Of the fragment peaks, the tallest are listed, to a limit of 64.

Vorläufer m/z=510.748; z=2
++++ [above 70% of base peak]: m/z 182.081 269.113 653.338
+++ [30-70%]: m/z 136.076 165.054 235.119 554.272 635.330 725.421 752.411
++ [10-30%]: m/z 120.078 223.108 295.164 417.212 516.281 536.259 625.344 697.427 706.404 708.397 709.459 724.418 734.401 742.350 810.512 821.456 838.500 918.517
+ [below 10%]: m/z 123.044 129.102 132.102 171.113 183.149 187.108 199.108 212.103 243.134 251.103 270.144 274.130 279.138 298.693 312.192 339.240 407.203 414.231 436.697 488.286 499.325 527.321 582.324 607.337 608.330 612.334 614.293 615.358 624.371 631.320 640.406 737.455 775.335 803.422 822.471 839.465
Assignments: 132.102 = y1 +L, 279.138 = y2 +M(+15.99), 614.293 = b6, 742.350 = b7 +Q, 414.231 = y4-CH4SO, 582.324 = y6-CH4SO, 136.076 = Imm-Y
Candidates, best first:
1. YPNPAAQM(+15.99)L	strong
PTMs: oxidation on M8
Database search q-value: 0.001
Organism: Homo sapiens
Neutral mass: 1019.481 Da
Apparently also in the isolation window: TPIKDGILY (2+, m/z 510.29): 182.081 = y1, 199.108 = b2, 295.164 = y2, 312.192 = b3, 612.334 = b6, 708.397 = y6, 725.421 = b7, 838.500 = b8

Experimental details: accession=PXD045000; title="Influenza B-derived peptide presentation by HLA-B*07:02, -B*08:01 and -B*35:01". The sample material stems from Homo sapiens. Sample conditions: strain: C1R.B*35:01; material: B-lymphoblastoid cells; genotype: transfected with HLA-B*35:01; treatment: uninfected; extract: HLA class I peptides immunopurified with W6/32 antibody; fraction: pool 9. Keep in mind that nobody digested this sample with a protease before measuring it. Recorded on Q Exactive.